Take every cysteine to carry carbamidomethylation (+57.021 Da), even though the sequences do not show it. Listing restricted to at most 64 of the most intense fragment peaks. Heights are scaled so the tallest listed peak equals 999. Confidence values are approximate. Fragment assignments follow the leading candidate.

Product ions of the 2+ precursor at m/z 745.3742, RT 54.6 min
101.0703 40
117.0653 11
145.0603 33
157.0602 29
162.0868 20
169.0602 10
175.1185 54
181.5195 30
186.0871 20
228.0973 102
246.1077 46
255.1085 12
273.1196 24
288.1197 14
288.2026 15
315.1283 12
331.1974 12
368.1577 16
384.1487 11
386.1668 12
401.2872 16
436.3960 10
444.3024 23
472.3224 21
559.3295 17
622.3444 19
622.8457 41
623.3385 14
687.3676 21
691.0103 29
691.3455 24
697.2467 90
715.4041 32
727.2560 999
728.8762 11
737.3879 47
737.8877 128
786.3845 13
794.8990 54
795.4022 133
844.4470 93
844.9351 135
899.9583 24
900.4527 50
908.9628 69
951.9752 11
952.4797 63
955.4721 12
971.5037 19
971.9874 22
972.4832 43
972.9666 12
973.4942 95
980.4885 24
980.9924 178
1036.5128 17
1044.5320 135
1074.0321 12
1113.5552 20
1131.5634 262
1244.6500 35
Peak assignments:
  157.06 b2-H2O
  175.12 y1
  228.10 b3-H2O
  246.11 b3
  288.12 int(SAE)
  288.20 y2
  315.13 int(NEA)
  401.29 y3
  472.32 y4
  715.40 y6
  844.45 y7
  973.49 y8
  1044.53 y9
  1113.56 y10-H2O
  1131.56 y10
  1244.65 y11
Peptide call: SSALSAEENEALIR
Chance of being right: 90%
Calculated monoisotopic mass: 1488.7420 Da
Precursor mass error: -5.5 ppm
Share of listed intensity explained: 27%
Bonds covered: 10 of 13
From protein: Transmembrane protein (TGME49_272390, S8G9X7)
Position in protein: 258-271
Species: Toxoplasma gondii
Observed mass: 1488.734 Da

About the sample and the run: The sample was taken from Toxoplasma gondii ME49. enzyme=trypsin. Instrument | Orbitrap Eclipse.